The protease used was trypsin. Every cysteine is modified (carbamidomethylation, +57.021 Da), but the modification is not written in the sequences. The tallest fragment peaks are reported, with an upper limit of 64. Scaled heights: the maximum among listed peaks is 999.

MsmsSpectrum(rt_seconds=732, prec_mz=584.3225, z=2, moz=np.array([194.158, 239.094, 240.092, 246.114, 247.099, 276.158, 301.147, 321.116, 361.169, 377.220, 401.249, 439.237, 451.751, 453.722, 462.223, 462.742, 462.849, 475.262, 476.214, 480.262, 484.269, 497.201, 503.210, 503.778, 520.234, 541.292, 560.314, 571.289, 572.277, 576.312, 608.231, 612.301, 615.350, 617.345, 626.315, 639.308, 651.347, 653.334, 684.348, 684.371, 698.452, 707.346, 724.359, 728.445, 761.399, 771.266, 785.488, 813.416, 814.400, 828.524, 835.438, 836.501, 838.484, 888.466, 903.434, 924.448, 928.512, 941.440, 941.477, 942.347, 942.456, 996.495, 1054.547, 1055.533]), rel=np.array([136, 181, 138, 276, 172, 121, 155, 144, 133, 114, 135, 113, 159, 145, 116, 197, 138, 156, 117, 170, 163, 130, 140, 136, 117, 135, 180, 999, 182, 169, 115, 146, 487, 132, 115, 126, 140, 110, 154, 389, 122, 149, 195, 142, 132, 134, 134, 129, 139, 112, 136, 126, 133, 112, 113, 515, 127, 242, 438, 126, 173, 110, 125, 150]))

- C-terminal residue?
  Lysine, written K.

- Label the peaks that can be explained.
  * 571.29 = y4
* 684.37 = y5 +L
* 813.42 = y6 +E
* 941.48 = y7 +Q
* 1054.55 = y8 +L
* 484.27 = b4
* 924.45 = y7-NH3

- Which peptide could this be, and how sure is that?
  ILQELYNFK
Conf.: 0.99

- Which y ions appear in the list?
  y4, y5, y6, y7 and y8.

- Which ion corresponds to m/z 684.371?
  The identity of the m/z 684.371 peak is y5: the last 5 residues (LYNFK), charge 1+.